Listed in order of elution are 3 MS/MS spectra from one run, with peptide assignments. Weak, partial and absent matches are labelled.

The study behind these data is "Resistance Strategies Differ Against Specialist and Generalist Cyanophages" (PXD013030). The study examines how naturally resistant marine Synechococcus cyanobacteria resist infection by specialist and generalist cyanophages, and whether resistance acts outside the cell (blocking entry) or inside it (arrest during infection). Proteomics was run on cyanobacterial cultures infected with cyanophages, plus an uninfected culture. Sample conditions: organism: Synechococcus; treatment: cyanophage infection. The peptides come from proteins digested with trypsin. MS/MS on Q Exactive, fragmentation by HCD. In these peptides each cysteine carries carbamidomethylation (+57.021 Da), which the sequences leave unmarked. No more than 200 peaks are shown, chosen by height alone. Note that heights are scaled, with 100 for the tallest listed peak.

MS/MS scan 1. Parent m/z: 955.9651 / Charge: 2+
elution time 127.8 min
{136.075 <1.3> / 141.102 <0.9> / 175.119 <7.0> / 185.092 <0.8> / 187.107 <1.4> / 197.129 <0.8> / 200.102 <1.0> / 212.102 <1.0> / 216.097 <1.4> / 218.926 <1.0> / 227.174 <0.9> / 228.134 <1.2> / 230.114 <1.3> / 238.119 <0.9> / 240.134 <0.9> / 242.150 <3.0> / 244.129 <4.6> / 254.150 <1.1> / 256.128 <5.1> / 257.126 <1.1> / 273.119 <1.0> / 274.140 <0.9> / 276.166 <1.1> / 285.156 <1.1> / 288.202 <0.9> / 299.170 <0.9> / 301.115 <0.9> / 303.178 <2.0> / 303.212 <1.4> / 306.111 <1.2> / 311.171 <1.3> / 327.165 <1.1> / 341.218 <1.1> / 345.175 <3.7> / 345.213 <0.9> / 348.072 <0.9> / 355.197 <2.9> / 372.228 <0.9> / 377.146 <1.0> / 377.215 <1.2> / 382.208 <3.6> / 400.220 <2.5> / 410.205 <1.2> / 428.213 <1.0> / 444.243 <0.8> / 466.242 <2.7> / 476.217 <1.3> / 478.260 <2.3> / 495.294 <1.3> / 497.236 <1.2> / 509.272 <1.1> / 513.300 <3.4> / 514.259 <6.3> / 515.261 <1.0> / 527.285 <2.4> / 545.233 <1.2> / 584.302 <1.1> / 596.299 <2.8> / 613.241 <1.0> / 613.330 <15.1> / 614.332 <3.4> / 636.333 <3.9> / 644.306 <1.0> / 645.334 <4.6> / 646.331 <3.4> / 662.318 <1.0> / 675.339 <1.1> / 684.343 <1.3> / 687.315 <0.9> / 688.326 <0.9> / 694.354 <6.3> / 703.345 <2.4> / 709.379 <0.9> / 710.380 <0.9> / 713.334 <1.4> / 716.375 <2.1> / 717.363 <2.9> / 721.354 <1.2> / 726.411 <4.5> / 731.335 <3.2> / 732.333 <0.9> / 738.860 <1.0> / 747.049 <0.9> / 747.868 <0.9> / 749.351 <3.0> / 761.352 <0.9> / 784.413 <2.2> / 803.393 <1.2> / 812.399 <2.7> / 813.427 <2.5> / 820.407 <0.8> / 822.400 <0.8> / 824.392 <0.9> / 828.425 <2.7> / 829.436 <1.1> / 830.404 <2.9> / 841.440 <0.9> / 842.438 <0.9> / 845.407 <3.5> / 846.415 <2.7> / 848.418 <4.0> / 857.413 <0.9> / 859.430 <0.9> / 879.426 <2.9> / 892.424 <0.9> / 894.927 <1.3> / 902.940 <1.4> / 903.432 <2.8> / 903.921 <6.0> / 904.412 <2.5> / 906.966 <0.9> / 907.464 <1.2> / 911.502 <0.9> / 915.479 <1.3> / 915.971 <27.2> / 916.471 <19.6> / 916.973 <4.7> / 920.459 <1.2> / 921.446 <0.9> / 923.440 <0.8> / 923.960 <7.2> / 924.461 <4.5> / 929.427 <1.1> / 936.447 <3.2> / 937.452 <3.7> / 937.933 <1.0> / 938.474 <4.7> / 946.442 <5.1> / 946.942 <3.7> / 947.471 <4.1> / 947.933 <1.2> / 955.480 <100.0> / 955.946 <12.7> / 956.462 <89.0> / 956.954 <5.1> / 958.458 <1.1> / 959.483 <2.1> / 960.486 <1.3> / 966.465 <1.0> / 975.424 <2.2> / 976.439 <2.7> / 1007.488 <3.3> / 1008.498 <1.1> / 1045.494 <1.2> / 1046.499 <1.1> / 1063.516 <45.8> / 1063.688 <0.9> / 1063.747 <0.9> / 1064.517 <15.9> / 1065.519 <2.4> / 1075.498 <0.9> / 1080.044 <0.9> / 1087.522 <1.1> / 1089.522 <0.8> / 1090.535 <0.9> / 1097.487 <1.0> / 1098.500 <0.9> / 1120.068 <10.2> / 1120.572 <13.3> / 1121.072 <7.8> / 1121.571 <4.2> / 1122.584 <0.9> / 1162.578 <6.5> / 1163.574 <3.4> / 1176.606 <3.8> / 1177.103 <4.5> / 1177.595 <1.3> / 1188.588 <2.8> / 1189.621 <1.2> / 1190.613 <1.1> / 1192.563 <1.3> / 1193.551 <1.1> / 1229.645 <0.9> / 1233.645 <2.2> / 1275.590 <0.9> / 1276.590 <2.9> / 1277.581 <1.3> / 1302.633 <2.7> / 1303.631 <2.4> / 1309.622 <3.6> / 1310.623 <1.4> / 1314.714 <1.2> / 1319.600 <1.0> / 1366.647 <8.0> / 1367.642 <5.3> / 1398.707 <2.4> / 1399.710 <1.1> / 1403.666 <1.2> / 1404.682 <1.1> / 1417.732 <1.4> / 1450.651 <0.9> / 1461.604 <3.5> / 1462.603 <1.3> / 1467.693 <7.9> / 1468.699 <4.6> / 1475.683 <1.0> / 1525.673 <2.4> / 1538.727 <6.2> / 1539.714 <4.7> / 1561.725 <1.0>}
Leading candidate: VSSVATGM(ox)VPSGWSATTTR
Chance of being right: 99%
Chemical formula: C80H131N23O29S; Calculated monoisotopic mass: 1909.9204 Da; Cleavages seen: 16 of 18; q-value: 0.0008; Observed mass: 1909.916 Da; Order taken from the database: V1-S2, S14-A15
Assigned peaks:
  175.119 y_1
  187.107 b_2
  212.102 internal-ATG-H2O
  230.114 internal-ATG
  256.128 b_3-H2O
  274.140 b_3
  276.166 y_2
  306.111 internal-TGM(ox)
  345.175 internal-SSVA
  355.197 b_4-H2O
  377.146 internal-ATGM(ox)
  377.215 y_3
  444.243 b_5
  478.260 y_4
  527.285 b_6-H2O
  584.302 b_7-H2O
  636.333 y_6
  721.354 a_8
  731.335 b_8-H2O
  732.333 b_8-H2O iso1
  749.351 b_8
  761.352 y_15-NH3²⁺
  830.404 b_9-H2O
  848.418 b_9
  879.426 y_8
  966.465 y_9
  1045.494 y_10-H2O
  1046.499 y_10-H2O iso1
  1063.516 y_10
  1064.517 y_10 iso1
  1065.519 y_10 iso2
  1089.522 b_12
  1090.535 b_12 iso1
  1162.578 y_11
  1163.574 y_11 iso1
  1275.590 b_13
  1309.622 y_12
  1310.623 y_12 iso1
  1366.647 y_13
  1367.642 y_13 iso1
  1450.651 y_14-NH3
  1467.693 y_14
  1468.699 y_14 iso1
  1538.727 y_15

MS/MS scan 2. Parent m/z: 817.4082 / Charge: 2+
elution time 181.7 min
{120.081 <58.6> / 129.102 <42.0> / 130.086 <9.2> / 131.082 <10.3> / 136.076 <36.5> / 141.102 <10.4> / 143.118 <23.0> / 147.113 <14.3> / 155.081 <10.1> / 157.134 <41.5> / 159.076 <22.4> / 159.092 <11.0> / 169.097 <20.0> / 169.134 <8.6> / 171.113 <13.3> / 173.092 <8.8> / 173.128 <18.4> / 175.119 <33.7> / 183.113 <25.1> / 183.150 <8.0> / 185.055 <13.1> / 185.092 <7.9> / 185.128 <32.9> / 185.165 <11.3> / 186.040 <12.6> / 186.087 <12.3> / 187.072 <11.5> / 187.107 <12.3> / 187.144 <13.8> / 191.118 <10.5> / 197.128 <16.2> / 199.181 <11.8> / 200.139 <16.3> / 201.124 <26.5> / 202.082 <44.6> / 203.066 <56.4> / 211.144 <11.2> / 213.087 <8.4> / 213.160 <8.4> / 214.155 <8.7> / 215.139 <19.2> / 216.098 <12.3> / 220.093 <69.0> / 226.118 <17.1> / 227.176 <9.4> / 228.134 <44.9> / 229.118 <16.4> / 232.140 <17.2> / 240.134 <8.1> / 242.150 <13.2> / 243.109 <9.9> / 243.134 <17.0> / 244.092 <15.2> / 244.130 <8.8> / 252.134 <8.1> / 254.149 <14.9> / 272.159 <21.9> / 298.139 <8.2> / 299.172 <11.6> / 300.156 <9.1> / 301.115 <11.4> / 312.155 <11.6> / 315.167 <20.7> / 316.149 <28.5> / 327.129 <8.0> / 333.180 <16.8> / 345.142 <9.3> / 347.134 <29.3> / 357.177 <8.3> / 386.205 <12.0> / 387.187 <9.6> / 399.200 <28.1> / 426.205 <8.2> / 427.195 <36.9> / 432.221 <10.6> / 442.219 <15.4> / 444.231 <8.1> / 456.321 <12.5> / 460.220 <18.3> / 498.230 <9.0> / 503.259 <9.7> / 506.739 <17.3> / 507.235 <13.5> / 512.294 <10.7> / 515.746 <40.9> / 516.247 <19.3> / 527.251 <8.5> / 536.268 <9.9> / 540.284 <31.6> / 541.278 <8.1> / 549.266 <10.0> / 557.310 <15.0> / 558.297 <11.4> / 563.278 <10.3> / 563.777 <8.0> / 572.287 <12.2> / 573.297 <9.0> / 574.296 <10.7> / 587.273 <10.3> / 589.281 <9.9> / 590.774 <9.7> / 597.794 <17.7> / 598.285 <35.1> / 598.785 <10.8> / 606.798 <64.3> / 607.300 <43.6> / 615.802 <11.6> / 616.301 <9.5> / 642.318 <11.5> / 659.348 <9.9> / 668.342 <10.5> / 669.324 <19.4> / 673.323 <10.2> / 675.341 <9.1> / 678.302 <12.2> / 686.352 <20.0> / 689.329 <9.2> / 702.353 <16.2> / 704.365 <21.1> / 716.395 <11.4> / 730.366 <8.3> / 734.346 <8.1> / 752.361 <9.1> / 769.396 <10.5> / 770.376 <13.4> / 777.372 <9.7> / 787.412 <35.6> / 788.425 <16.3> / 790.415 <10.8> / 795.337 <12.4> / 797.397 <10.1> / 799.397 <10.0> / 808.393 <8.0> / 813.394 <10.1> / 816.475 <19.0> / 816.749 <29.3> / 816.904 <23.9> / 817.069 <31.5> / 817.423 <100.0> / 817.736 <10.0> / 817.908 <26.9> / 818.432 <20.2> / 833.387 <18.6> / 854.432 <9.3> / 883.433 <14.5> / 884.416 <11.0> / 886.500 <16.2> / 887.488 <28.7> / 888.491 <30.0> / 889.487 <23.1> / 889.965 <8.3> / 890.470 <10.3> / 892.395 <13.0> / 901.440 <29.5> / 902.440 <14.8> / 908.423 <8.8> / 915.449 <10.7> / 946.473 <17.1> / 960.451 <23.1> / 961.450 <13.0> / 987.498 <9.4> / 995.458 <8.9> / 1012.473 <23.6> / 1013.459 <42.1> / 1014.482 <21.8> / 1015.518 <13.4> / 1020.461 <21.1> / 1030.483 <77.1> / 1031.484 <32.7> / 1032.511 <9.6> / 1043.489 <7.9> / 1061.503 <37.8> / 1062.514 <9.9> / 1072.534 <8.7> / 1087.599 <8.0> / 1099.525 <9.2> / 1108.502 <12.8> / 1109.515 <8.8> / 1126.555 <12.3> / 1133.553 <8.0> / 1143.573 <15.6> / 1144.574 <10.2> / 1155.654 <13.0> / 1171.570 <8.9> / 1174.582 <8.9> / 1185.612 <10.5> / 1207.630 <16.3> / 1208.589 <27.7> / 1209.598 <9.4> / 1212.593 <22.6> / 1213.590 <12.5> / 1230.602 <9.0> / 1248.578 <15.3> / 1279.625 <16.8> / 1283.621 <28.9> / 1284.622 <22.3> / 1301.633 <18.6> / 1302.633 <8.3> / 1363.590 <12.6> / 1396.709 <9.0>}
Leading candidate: QPAFLETNELSAINS
Chance of being right: 99%
Chemical formula: C71H112N18O26; Calculated monoisotopic mass: 1632.7995 Da; Cleavages seen: 10 of 14; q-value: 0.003; Observed mass: 1632.802 Da; Order taken from the database: Q1-P2, A3-F4, T7-N8, N14-S15
Assigned peaks:
  120.081 imm. F
  202.082 y_2-H2O
  203.066 y_2-NH3
  220.093 y_2
  226.118 b_2
  254.149 internal-LSA-H2O
  272.159 internal-LSA
  299.172 internal-AIN
  315.167 y_3-H2O
  316.149 y_3-NH3
  327.129 internal-ETN-H2O
  333.180 y_3
  345.142 internal-ETN
  357.177 internal-NEL
  386.205 y_4-H2O
  387.187 y_4-NH3
  427.195 b_4-NH3
  444.231 b_4
  540.284 b_5-NH3
  557.310 b_5
  668.342 b_6-H2O
  669.324 b_6-NH3
  686.352 b_6
  769.396 b_7-H2O
  770.376 b_7-NH3
  808.393 parent-H2O²⁺
  883.433 b_8-H2O
  884.416 b_8-NH3
  901.440 b_8
  902.440 b_8 iso1
  1012.473 b_9-H2O
  1013.459 b_9-NH3
  1030.483 b_9
  1031.484 b_9 iso1
  1126.555 b_10-NH3
  1143.573 b_10
  1144.574 b_10 iso1
  1212.593 b_11-H2O
  1213.590 b_11-H2O iso1
  1230.602 b_11
  1283.621 b_12-H2O
  1284.622 b_12-H2O iso1
  1301.633 b_12
  1302.633 b_12 iso1
  1396.709 b_13-H2O

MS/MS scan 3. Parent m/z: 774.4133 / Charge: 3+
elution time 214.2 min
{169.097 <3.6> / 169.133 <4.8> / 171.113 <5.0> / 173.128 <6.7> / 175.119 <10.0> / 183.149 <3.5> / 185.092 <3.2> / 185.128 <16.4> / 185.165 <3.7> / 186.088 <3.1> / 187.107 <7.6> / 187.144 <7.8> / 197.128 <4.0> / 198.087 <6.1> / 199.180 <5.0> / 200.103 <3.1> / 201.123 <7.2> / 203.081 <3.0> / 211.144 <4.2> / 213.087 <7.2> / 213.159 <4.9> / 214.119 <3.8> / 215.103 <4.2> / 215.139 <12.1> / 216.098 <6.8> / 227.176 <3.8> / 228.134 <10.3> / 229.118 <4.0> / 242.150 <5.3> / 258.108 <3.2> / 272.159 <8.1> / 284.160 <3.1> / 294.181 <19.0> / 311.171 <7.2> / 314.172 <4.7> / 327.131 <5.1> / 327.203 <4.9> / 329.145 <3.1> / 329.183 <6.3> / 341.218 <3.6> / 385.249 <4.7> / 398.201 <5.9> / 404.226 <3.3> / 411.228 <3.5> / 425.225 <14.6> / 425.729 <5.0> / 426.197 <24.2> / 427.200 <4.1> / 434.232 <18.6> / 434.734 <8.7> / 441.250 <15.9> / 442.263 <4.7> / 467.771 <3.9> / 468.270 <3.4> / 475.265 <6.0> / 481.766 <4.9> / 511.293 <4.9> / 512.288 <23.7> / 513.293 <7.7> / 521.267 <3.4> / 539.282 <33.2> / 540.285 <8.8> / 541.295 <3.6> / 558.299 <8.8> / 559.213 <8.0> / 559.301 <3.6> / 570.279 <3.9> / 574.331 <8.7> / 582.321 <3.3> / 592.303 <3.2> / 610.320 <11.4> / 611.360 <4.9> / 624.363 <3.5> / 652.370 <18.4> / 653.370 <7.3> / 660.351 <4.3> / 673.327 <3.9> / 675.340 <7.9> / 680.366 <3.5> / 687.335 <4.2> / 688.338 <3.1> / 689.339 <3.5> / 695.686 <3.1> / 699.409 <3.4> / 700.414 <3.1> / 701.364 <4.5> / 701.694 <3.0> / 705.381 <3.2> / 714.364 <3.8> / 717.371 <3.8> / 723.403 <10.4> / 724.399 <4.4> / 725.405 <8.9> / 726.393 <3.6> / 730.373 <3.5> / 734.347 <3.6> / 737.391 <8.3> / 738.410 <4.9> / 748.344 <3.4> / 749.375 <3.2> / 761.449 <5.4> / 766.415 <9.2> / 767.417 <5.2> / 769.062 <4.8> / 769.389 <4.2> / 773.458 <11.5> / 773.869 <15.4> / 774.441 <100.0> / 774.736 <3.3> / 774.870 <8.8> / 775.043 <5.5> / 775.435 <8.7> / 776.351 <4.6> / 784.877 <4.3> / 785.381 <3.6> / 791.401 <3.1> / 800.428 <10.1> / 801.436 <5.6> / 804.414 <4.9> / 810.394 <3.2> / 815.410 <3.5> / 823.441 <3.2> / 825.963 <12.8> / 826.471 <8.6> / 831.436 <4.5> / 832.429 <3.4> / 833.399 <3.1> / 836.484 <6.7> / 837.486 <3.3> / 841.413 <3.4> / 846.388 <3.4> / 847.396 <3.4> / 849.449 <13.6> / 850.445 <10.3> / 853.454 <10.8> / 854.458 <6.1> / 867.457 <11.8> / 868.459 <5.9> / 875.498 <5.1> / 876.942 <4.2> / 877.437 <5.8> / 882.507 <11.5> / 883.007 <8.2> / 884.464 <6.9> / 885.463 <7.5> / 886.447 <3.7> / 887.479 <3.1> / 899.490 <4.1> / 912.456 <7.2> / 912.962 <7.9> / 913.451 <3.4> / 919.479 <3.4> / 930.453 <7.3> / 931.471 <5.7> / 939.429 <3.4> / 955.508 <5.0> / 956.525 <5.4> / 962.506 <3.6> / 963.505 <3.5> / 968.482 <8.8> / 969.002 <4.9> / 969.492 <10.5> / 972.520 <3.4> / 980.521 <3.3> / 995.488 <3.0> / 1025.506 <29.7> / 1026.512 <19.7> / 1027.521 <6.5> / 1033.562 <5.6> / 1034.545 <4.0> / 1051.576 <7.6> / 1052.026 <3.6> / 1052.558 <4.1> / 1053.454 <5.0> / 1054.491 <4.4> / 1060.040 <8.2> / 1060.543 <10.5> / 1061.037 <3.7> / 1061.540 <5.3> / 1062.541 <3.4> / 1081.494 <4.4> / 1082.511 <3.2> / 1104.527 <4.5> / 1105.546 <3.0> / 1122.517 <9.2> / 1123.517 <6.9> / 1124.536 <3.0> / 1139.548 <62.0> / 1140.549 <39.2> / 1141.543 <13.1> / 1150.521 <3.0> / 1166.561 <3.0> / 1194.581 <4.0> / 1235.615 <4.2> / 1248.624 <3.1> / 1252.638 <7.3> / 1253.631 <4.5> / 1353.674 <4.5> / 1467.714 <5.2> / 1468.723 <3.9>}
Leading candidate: SALLLAALTADGTTTVIEPAQSR + a sodium ion in place of a proton (+21.982 Da) (site open)
Chance of being right: 40%
Observed mass: 2320.218 Da
Assigned peaks:
  175.119 y_1
  272.159 b_3
  385.249 b_4
  441.250 y_8-H2O²⁺
  558.299 y_5
  559.301 y_5 iso1
  687.335 y_6
  688.338 y_6 iso1
  734.347 y_14²⁺
  776.351 y_15-NH3²⁺
  784.877 y_15²⁺
  785.381 y_15²⁺ iso1
  800.428 y_7
  801.436 y_7 iso1
  832.429 y_16-H2O²⁺
  841.413 y_16²⁺
  876.942 y_17²⁺
  877.437 y_17²⁺ iso1
  899.490 y_8
  912.456 y_18²⁺
  912.962 y_18²⁺ iso1
  969.002 y_19²⁺
  1467.714 y_14
  1468.723 y_14 iso1